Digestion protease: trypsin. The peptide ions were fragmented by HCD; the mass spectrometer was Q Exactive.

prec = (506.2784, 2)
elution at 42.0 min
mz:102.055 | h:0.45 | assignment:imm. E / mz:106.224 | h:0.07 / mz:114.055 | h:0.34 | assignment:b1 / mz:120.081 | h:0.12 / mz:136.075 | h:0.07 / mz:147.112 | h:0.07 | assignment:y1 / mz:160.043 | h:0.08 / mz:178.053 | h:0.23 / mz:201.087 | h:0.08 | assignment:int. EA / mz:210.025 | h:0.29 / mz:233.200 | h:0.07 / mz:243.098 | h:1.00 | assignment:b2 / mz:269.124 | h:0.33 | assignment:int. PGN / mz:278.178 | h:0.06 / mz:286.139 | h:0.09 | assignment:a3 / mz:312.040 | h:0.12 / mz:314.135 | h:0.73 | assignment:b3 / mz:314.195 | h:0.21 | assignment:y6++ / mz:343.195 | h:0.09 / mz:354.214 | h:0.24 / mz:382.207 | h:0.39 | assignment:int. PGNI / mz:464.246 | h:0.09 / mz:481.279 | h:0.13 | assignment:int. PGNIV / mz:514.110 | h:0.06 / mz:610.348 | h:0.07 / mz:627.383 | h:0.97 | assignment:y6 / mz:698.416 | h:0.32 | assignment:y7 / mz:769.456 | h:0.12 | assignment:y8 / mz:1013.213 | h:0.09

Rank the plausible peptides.
(+42.01)-AEAAPGNIVK
Conf.: confident

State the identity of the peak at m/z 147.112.
For m/z 147.112, the assignment is y1: the last residue (K), charge 1+.

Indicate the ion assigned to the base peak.
You are looking at b2 at m/z 243.098, which corresponds to the first 2 residues (AE), charge 1+.